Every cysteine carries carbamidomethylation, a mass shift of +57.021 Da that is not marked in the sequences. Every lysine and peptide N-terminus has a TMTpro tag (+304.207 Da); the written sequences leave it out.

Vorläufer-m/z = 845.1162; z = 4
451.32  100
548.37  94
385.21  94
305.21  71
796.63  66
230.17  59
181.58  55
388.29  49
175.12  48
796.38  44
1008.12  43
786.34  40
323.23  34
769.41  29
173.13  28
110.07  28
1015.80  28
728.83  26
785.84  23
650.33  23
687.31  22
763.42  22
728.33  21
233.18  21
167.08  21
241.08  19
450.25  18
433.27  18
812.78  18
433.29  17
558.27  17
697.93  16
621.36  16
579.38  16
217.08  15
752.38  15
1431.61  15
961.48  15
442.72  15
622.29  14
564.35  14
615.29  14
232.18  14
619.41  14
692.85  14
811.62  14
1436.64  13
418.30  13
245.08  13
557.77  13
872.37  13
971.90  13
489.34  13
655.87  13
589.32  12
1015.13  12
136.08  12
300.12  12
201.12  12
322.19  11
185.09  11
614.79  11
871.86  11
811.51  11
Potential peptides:
* QKFNDS(+79.97)EGDDT(+79.97)EETEDYRQFR [98%]
Calculated mass: 3376.4419 Da | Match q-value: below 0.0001 | Protein match: Bcl-2-associated transcription factor 1 (BCLAF1, Q9NYF8) | Protein positions: 392-412 | Neutral mass: 3376.436 Da
Fragment assignments:
385.21	y5^2+
305.21	tag ion
175.12	y1
786.34	y12-H3PO4^2+ iso1
769.41	y5
728.83	y11-H3PO4^2+ iso1
785.84	y12-H3PO4^2+
728.33	y11-H3PO4^2+
450.25	y3
433.27	b1
433.29	b2^2+
558.27	y8^2+ iso1
621.36	b5^2+
752.38	y5-NH3
442.72	y6^2+
622.29	y9^2+
557.77	y8^2+
872.37	y14-H3PO4^2+ iso1
655.87	b6-H3PO4^2+
589.32	y4-NH3
136.08	imm(Y)
322.19	y2
871.86	y14-H3PO4^2+

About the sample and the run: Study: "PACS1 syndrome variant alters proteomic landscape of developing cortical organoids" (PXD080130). The specimen is from Homo sapiens. The sample: material: cortical organoids. Digest: trypsin. Instrument used: Orbitrap Fusion Lumos. Fragmentation used: HCD.